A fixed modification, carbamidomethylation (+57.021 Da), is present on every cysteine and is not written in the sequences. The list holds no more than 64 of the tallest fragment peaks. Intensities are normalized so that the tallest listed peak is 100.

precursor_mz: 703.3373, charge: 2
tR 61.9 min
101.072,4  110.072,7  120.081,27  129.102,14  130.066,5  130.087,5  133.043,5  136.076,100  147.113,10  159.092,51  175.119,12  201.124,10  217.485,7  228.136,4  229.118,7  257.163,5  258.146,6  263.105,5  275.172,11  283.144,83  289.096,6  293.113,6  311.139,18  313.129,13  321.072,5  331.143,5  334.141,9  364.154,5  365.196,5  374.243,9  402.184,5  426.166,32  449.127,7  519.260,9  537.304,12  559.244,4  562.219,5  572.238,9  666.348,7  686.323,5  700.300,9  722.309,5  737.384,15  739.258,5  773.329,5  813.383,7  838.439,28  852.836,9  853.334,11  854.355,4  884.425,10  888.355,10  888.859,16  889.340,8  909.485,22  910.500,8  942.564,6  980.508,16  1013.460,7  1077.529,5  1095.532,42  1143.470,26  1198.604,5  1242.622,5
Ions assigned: y1 147.11, y2 275.17, y3 374.24, y4 537.30, y5 666.35, y6 737.38, y7 838.44, y9 980.51, y10 1095.53, b2 311.14, b3 426.17, y1-H2O 129.10, y1-NH3 130.09, y2-H2O 257.16, y2-NH3 258.15, y10-H2O 1077.53, b7-H2O 722.31, a2 283.14, int VQ 228.14, int FD 263.11, int EY 293.11, int FDA 334.14, int AEY 364.15, imm. Q 101.07, imm. F 120.08, imm. Y 136.08
Peptide call: YFDAATAEYVQK
Confidence in the match: very high
Elemental formula: C65H92N14O21
Error: +2.8 ppm
Backbone bonds with an ion: 9 of 11
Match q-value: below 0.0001
Organism: Mus musculus
Observed mass: 1404.660 Da
Stretches of unproven order: Y1-F2

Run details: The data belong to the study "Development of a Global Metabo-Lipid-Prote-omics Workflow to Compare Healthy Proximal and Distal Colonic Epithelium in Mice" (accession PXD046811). The sample originates from Mus musculus. Sample details: genotype: wild type; health: healthy. Protein cleavage by trypsin. Data were collected with HCD fragmentation on Q Exactive HF-X.